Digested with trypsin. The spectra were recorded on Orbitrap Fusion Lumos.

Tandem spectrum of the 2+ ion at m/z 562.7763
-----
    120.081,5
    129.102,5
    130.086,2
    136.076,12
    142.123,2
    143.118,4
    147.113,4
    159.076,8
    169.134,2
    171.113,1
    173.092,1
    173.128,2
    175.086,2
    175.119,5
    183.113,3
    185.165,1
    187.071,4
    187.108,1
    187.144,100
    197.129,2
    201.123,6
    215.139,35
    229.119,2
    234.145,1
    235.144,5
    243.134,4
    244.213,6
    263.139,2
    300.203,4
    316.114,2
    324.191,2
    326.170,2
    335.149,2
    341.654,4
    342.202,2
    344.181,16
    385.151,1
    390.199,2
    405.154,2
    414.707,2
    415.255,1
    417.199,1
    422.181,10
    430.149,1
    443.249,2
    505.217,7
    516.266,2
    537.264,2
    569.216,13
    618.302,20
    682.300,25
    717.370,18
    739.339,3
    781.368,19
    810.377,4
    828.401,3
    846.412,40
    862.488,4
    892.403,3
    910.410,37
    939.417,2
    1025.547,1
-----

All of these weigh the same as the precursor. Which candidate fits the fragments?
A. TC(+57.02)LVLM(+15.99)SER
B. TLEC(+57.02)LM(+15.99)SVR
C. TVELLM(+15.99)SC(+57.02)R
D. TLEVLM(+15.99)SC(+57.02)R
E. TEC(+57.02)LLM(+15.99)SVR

Chosen: D (TLEVLM(+15.99)SC(+57.02)R). Matched b and y ions per candidate: 1 for A, 5 for B, 8 for C, 11 for D and 1 for E.

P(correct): 99%
What each peak is: 175.119 y(1); 335.149 y(2); 422.181 y(3); 569.216 y(4); 682.300 y(5); 341.654 y(5)^2; 781.368 y(6); 910.410 y(7); 215.139 b(2); 344.181 b(3); 443.249 b(4); 405.154 y(3)-NH3; 505.217 y(4)-CH4SO; 618.302 y(5)-CH4SO; 717.370 y(6)-CH4SO; 846.412 y(7)-CH4SO; 892.403 y(7)-H2O; 197.129 b(2)-H2O; 326.170 b(3)-H2O; 187.144 a(2); 415.255 a(4); 201.123 internal-EV-CO; 229.119 internal-EV; 243.134 internal-LE; 324.191 internal-LEV-H2O; 342.202 internal-LEV